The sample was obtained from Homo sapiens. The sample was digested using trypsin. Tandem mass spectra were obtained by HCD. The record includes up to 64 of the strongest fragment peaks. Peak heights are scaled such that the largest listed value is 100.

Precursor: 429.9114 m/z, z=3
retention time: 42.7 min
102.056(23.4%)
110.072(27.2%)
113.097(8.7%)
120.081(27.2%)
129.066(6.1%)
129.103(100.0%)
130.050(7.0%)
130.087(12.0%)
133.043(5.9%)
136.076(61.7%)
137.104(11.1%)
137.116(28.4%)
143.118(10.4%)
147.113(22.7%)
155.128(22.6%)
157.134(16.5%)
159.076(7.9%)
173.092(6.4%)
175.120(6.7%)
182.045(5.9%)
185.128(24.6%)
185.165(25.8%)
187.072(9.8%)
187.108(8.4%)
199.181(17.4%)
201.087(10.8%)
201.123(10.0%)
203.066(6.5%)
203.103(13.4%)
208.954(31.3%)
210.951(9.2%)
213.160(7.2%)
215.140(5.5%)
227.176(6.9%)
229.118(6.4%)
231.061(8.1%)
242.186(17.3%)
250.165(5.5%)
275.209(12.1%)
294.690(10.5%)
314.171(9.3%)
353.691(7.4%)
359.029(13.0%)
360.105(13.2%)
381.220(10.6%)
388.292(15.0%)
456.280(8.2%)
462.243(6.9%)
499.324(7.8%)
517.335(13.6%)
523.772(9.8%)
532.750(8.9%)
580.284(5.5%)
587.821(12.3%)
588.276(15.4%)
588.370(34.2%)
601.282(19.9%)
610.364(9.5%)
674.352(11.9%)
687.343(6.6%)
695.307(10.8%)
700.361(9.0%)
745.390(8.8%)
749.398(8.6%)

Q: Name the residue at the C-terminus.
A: It is lysine (K).

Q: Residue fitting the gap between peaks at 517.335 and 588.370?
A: The spacing of 71.035 matches alanine (A), whose residue mass is 71.037.

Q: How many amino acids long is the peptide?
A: Its length is 11 residues.

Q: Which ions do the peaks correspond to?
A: 147.11 (y1); 275.21 (y2); 388.29 (y3); 517.34 (y4); 588.37 (y5); 294.69 (y5++); 523.77 (y9++); 587.82 (y10++); 242.19 (b2); 601.28 (b5); 700.36 (b6); 129.10 (y1-H2O); 130.09 (y1-NH3); 499.32 (y4-H2O); 314.17 (int. AQ[Deamidated]L); 360.11 (int. DDE); 102.06 (Imm-E)

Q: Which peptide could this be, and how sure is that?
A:
1) LKDDEVAQ[Deamidated]LKK	0.99

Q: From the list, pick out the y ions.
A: y1, y2, y3, y4, y5, y9 and y10.